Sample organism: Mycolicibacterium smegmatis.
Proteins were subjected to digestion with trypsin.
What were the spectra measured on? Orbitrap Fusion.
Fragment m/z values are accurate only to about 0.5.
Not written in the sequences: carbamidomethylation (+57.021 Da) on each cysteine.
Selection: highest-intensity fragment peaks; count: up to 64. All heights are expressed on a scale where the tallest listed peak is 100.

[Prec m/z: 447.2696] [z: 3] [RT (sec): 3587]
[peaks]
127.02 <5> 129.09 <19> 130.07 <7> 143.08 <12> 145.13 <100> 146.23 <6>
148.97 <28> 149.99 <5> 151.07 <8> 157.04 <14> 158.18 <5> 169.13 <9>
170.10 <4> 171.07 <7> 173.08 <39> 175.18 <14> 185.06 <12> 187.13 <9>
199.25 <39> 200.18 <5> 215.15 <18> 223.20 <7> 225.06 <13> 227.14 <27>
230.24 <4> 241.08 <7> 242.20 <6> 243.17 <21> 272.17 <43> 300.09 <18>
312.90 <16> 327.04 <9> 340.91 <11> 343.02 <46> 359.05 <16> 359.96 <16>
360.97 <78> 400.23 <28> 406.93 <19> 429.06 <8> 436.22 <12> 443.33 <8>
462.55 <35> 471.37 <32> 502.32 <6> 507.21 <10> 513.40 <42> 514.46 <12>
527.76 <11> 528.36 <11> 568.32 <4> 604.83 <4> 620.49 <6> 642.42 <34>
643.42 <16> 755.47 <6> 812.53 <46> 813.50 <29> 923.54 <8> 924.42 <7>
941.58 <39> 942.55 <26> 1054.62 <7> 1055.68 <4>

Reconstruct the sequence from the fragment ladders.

The precursor ion (m/z 447.2696, charge 3+) has a neutral mass of 1338.787 Da.

Reading the y ions from the C-terminus, with water plus a proton (19.018) as the start:
y1 175.18: +156.16 = R
y2 272.17: +96.99 = P
y3 400.23: +128.06 = K/Q
y4 513.40: +113.17 = L/I
y5 642.42: +129.02 = E
y6 755.47: +113.05 = L/I
y7 812.53: +57.06 = G
y8 941.58: +129.05 = E
y9 1054.62: +113.04 = L/I
Interval from the last y ion to the full peptide (MH+): 285.17 = a mass that would fit E + R, or V + W

We read the b series from the N-terminus, starting from a proton (1.007):
b2 173.08: +172.07 = a mass that would fit A + T, or D + G
b 528.36: +355.28 = unidentified residues

The complement of y 1054.62 lies 113.10 from b 173.08: L/I

Partial sequence: <gap 172.07>LLEGLEL(K/Q)PR. L = Leu or Ile.

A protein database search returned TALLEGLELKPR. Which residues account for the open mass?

- TA: calculated 172.085, observed 172.07
The peptide's calculated mass is 1338.787 Da.

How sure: very strong
Ions assigned:
145.13	a2+
157.04	y1-H2O+
173.08	b2+
175.18	y1+
272.17	y2+
340.91	b7-H2O++
400.23	y3+
406.93	y7++
471.37	y8++
513.40	y4+
514.46	y4+ isotope
527.76	y9++
528.36	b5+
642.42	y5+
643.42	y5+ isotope
755.47	y6+
812.53	y7+
813.50	y7+ isotope
923.54	y8-H2O+
941.58	y8+
942.55	y8+ isotope
1054.62	y9+
1055.68	y9+ isotope